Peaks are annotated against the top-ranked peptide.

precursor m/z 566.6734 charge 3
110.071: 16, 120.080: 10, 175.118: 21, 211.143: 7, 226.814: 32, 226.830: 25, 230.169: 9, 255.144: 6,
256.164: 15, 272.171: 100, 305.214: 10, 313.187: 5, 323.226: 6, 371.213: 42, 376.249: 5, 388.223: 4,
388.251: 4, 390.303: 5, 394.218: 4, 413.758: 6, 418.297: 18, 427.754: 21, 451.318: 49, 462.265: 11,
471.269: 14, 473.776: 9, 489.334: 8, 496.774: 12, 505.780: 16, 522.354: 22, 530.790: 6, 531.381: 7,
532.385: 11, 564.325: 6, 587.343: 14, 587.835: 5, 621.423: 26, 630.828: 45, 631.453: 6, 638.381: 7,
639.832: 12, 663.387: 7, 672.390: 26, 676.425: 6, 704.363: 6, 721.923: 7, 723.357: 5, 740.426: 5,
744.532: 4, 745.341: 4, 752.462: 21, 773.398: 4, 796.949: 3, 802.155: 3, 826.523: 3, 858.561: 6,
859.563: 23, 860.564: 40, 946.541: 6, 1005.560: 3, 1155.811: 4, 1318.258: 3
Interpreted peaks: {"y1": 451.318, "y3": 621.423, "y9++": 587.343, "y11++": 672.390, "y12++": 721.923, "b3": 256.164, "b9": 752.462, "b11": 946.541, "b11++": 473.776, "internal GVVG": 313.187, "immonium H": 110.071, "cleaved tag": 305.214}
Rank 1: VGVVGIGGLGHMGIK(+304.21), 99%
Mods: a TMTpro tag on K15 | Theoretical neutral mass: 1696.9983 Da | Share of listed intensity explained: 24% | Bond coverage: 7 of 14 | Observed mass: 1696.998 Da

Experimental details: Peptides were produced with trypsin as the protease. The mass spectrometer was Orbitrap Fusion Lumos.